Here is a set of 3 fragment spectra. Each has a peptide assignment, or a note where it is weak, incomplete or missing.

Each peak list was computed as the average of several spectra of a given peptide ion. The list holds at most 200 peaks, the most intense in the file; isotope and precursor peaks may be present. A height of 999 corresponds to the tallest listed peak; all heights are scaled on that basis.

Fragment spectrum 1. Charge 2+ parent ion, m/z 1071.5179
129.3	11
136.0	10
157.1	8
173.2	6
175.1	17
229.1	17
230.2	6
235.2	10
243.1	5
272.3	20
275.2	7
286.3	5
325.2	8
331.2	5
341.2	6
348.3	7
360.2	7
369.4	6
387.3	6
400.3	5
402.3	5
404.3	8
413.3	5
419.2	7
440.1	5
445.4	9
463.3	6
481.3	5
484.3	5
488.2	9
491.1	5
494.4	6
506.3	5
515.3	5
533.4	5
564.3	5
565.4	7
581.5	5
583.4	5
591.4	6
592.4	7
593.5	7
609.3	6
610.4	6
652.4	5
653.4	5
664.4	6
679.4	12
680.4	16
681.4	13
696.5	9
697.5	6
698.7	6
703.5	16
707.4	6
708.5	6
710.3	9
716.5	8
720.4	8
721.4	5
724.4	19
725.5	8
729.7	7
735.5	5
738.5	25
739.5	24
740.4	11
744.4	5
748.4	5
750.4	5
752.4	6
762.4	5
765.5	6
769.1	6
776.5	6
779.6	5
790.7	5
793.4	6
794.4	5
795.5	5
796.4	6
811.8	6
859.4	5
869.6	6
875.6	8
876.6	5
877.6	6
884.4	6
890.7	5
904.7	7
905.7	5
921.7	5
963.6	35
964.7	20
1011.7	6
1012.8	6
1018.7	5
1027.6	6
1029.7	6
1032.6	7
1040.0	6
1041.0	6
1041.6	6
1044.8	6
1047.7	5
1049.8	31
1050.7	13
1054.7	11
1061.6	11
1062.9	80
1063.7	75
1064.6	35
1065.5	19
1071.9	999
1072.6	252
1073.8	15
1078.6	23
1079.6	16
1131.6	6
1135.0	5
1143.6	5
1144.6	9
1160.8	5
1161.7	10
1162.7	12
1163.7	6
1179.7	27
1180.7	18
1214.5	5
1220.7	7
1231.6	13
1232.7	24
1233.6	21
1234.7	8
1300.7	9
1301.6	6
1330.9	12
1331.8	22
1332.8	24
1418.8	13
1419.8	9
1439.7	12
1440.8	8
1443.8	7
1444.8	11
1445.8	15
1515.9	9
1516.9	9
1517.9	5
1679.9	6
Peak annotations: 175.1 -> y1, 404.3 -> y4, 703.5 -> y7, 963.6 -> y9, 1078.6 -> y10, 1418.8 -> y14, 419.2 -> b3, 724.4 -> b6, 1179.7 -> b11, 1439.7 -> b13, 720.4 -> b13^2+, 229.1 -> y2-NH3, 387.3 -> y4-NH3, 1061.6 -> y10-NH3, 402.3 -> b3-NH3, 707.4 -> b6-NH3, 1161.7 -> b11-H2O, 1162.7 -> b11-NH3, 129.3 -> a1, 696.5 -> a6, 793.4 -> a7, 1062.9 -> precursor-H2O^2+, 136.0 -> immonium Y, 725.5 -> b6 iso1, 964.7 -> y9 iso1, 1079.6 -> y10 iso1, 1163.7 -> b11-NH3 iso1, 1180.7 -> b11 iso1, 1419.8 -> y14 iso1, 1440.8 -> b13 iso1
Proposed peptide: RYVTGFPGADDMEVVTGTAR (prob. 90%)
Intensity explained: 16%

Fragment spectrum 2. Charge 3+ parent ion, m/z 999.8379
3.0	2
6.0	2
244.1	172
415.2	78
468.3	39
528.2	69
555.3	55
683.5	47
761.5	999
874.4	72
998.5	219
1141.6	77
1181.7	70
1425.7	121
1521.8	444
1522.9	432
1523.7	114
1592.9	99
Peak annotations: 244.1 -> y2, 528.2 -> y4, 1521.8 -> y13, 761.5 -> y13^2+, 1592.9 -> y14, 1425.7 -> b27^2+, 874.4 -> b9-H2O, 1522.9 -> y13 iso1
Proposed peptide: VFDVDTGASVATLEAPPSEIWGVQFHPK (prob. 60%)

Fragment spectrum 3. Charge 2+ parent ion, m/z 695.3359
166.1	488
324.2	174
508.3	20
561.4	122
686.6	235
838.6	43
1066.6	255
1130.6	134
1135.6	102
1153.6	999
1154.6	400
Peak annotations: 561.4 -> y5, 1066.6 -> y9, 1153.6 -> y10, 324.2 -> b3, 1130.6 -> b10, 1135.6 -> y10-H2O, 686.6 -> precursor-H2O^2+, 1154.6 -> y10 iso1
Proposed peptide: VHSTQEFDDALK (prob. 90%)
Intensity explained: 81%

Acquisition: Species of origin: Zea mays. These are HCD spectra. Low-resolution MS/MS; allow 0.5 m/z on fragment masses.